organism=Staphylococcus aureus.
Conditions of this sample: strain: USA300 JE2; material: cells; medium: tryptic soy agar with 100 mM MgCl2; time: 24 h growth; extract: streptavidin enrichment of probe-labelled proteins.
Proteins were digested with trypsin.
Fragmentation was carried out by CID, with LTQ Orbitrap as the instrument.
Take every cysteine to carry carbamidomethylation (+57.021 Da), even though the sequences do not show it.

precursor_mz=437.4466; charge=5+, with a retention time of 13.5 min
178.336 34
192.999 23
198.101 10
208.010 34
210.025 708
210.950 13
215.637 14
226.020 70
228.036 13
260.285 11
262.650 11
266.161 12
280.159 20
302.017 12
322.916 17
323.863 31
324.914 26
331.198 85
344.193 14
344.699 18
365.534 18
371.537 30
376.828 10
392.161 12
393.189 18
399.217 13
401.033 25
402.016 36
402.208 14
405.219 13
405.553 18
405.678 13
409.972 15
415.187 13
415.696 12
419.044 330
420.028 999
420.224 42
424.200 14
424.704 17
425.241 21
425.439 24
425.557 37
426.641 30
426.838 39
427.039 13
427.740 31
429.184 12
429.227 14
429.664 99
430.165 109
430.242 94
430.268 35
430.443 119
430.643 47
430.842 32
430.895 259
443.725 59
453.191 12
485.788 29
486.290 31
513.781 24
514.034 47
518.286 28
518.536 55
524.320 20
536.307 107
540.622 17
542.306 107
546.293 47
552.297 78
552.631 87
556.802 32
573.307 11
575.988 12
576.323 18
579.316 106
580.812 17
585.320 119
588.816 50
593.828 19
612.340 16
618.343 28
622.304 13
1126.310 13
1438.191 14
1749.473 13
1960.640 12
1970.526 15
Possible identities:
  IKDTTNKPVDTSRPTVVSPK	90%
Mods: none
Chemical formula: C94H163N27O32
Precursor mass error: +0.4 ppm
Explained intensity: 17%
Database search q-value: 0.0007
Fragment ions:
331.20 → y(3)
430.27 → y(4)
215.64 → y(4)++
485.79 → y(9)++
536.31 → y(10)++
593.83 → y(11)++
542.31 → y(15)+++
575.99 → y(16)+++
280.16 → b(5)++
556.80 → b(10)++
371.54 → b(10)+++
405.22 → b(11)+++
552.30 → b(15)+++
585.32 → b(16)+++
618.34 → b(17)+++
405.55 → b(11)+++ 13C
486.29 → y(9)++ 13C
552.63 → b(15)+++ 13C
576.32 → y(16)+++ 13C